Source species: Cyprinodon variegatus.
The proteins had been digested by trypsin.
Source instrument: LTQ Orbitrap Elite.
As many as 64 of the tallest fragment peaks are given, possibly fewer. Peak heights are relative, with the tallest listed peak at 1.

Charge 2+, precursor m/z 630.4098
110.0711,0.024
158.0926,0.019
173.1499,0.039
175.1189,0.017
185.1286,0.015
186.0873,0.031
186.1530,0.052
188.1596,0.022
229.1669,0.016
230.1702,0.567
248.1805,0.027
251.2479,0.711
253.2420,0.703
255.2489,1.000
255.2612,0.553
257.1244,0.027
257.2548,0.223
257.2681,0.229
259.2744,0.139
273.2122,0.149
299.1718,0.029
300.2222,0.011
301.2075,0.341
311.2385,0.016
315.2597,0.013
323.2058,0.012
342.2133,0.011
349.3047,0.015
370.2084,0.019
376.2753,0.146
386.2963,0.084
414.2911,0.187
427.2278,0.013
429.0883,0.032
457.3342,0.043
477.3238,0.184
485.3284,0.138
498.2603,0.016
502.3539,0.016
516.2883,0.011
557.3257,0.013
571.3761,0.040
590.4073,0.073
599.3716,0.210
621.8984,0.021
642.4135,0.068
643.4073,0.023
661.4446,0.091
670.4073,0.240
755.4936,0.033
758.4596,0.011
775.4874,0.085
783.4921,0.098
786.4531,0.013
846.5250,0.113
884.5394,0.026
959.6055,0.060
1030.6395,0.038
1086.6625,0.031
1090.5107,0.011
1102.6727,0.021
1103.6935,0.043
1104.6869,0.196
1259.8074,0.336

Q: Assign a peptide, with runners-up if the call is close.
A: [TMT6plex]-ALANAITK[TMT6plex] (secure)

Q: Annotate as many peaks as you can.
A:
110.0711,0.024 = ?
158.0926,0.019 = ?
173.1499,0.039 = ?
175.1189,0.017 = ?
185.1286,0.015 = ?
186.0873,0.031 = ?
186.1530,0.052 = ?
188.1596,0.022 = ?
229.1669,0.016 = ?
230.1702,0.567 = cleaved tag
248.1805,0.027 = ?
251.2479,0.711 = ?
253.2420,0.703 = ?
255.2489,1.000 = ?
255.2612,0.553 = ?
257.1244,0.027 = int ANA
257.2548,0.223 = ?
257.2681,0.229 = ?
259.2744,0.139 = ?
273.2122,0.149 = a1
299.1718,0.029 = int LAN
300.2222,0.011 = ?
301.2075,0.341 = b1
311.2385,0.016 = ?
315.2597,0.013 = ?
323.2058,0.012 = ?
342.2133,0.011 = ?
349.3047,0.015 = ?
370.2084,0.019 = int LANA
376.2753,0.146 = y1
386.2963,0.084 = a2
414.2911,0.187 = b2
427.2278,0.013 = ?
429.0883,0.032 = ?
457.3342,0.043 = a3
477.3238,0.184 = y2
485.3284,0.138 = b3
498.2603,0.016 = ?
502.3539,0.016 = ?
516.2883,0.011 = ?
557.3257,0.013 = ?
571.3761,0.040 = a4
590.4073,0.073 = y3
599.3716,0.210 = b4
621.8984,0.021 = precursor-NH3(2+)
642.4135,0.068 = a5
643.4073,0.023 = ?
661.4446,0.091 = y4
670.4073,0.240 = b5
755.4936,0.033 = a6
758.4596,0.011 = y5-NH3
775.4874,0.085 = y5
783.4921,0.098 = b6
786.4531,0.013 = ?
846.5250,0.113 = y6
884.5394,0.026 = b7
959.6055,0.060 = y7
1030.6395,0.038 = ?
1086.6625,0.031 = ?
1090.5107,0.011 = ?
1102.6727,0.021 = ?
1103.6935,0.043 = ?
1104.6869,0.196 = ?
1259.8074,0.336 = precursor

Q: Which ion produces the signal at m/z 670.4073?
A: The ion b5 accounts for m/z 670.4073: the first 5 residues (ALANA), charge 1+.